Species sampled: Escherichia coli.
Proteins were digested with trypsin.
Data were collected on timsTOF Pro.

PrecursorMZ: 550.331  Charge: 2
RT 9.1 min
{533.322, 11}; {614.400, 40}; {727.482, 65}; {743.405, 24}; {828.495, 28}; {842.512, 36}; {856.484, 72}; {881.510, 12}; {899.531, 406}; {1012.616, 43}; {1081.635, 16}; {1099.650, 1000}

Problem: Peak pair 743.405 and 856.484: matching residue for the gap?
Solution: The residue matching the gap of 113.079 is leucine or isoleucine (L/I), residue mass 113.084.

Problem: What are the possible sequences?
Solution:
#1 SLGDITRLPK	confident

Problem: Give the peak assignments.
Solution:
614.400	y(5)
727.482	y(6)
743.405	b(7)
828.495	a(8)
842.512	y(7)
856.484	b(8)
899.531	y(8)
1012.616	y(9)
1099.650	precursor

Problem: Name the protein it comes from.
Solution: Aconitate hydratase A (acnA, P25516), residues 31 to 40.

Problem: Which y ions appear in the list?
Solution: y5, y6, y7, y8 and y9.

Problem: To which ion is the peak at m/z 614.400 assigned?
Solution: The ion at m/z 614.400 is y(5), corresponding to the last 5 residues (TRLPK), charge 1+.

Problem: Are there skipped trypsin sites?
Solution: 1: after R7.